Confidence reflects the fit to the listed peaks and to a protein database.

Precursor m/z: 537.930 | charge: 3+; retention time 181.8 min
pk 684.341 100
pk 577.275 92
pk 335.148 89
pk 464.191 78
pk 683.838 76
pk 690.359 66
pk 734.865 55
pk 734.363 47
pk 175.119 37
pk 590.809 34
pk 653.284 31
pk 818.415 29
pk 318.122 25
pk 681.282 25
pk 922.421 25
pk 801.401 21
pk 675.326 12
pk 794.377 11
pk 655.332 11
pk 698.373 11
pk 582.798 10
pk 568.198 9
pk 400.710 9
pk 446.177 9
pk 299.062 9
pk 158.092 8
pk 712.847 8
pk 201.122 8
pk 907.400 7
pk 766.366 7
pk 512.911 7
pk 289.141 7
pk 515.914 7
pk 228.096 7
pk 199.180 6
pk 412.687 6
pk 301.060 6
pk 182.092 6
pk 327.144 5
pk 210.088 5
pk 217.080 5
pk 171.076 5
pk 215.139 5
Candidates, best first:
* GSTGENLLQLLEC(cam)R with a sodium ion in place of a proton (+21.982 Da); the site is not settled - 0.90
Protein's organism: Pseudomonas aeruginosa; Precursor neutral mass: 1610.768 Da
Fragment ions:
158.09	y1-NH3+
175.12	y1+
228.10	b3-H2O+
289.14	y4++
318.12	y2-NH3+
335.15	y2+
400.71	y6-H2O++
446.18	y3-H2O+
464.19	y3+
568.20	b6+
577.28	y4+
653.28	a7+
655.33	y10++
675.33	y11-NH3++
681.28	b7+
683.84	y11++
684.34	y11++ M+1
690.36	y5+
734.36	y12++
734.87	y12++ M+1
818.42	y6+
922.42	b9+

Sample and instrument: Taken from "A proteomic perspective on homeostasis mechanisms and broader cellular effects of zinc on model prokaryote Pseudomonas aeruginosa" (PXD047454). Species of origin: Pseudomonas aeruginosa PAO1. Recorded for this sample: material: cells; medium: M9 minimal medium; time: 16 h (mid-log phase). Digest: trypsin. Recorded on Q Exactive.